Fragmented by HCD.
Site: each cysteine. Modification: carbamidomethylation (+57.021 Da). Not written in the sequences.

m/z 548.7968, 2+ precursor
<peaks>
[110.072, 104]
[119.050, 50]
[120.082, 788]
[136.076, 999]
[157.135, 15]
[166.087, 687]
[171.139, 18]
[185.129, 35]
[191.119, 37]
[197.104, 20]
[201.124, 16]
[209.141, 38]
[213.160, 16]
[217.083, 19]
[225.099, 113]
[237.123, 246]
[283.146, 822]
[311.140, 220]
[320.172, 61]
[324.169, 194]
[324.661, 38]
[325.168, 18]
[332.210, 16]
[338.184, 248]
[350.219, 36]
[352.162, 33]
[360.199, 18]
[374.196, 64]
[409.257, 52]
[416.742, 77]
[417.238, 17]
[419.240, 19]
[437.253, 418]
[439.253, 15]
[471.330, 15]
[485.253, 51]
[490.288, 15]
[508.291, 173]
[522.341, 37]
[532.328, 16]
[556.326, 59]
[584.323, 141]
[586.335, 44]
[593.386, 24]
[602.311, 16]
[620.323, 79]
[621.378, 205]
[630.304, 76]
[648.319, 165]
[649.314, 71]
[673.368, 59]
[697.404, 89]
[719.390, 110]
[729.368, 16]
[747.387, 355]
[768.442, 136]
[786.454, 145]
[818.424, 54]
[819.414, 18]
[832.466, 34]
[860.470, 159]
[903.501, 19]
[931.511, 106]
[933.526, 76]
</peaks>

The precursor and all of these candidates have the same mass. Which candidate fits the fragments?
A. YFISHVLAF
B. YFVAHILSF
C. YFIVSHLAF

The answer is A, YFISHVLAF.

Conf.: high, 99%
Ion assignments: Imm-Y at 136.076, a2 at 283.146, Imm-F at 120.082, y1 at 166.087, int ISHV at 437.253, b6 at 747.387, int ISH at 338.184, y2 at 237.123, b2 at 311.140, int SHV at 324.169, b5 at 648.319, b7 at 860.470, y7 at 786.454, y7-H2O at 768.442, int SH at 225.099, a6 at 719.390, b8 at 931.511, Imm-H at 110.072, a5 at 620.323, b5-H2O at 630.304, y8 at 933.526, b6++ at 374.196, int ISH-H2O at 320.172, y6 at 673.368, int FISH at 485.253, y5 at 586.335, b5++ at 324.661, int HVL at 350.219, int LA at 185.129, int SH-CO at 197.104, b6-H2O at 729.368, int VL at 213.160, int IS at 201.124, int LA-CO at 157.135